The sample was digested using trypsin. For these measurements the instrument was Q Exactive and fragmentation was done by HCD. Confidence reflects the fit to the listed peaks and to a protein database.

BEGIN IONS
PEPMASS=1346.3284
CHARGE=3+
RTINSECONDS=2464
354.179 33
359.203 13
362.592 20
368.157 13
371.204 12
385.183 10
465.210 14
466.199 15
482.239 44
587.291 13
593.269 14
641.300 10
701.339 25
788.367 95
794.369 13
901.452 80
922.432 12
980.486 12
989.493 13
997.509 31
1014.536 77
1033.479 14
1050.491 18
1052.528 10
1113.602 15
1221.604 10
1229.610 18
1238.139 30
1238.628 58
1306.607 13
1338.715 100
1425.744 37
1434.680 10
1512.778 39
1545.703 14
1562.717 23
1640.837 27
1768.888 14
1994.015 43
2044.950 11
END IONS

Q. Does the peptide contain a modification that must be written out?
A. None to report.

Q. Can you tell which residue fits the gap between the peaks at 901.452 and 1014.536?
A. The distance between the peaks is 113.084, which fits the residue mass of leucine or isoleucine (L/I), 113.084.

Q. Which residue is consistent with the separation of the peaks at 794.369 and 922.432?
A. Subtraction gives 128.063, which matches the residue mass of glutamine (Q) (128.059).

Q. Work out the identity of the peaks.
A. 359.203 y3 +SPR; 587.291 y5 +NN; 701.339 y6 +N; 788.367 y7 +S; 901.452 y8 +I; 1014.536 y9 +I; 1113.602 y10 +V; 1338.715 y12 +PQ; 1425.744 y13 +S; 1512.778 y14 +S; 1640.837 y15 +Q; 1768.888 y16 +Q; 1994.015 y18 +PQ; 997.509 y18²⁺; 1238.139 y22²⁺; 466.199 b4; 794.369 b7 +SQL; 922.432 b8 +Q; 1050.491 b9 +Q; 1306.607 b11 +QQ; 1434.680 b12 +Q; 1562.717 b13 +Q; 1052.528 y19-H2O²⁺; 1229.610 y22-NH3²⁺; 1545.703 b13-NH3; 354.179 int. QQP; 385.183 int. QQQ; 482.239 int. QQQP

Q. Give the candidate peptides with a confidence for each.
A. STNYSQLQQQQQQPQQQPQQQSSPQVIISNNNSPR [secure]

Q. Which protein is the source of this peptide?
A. PH domain-containing protein DDB_G0275795 (DDB_G0275795, Q1ZXL0), residues 425 to 459.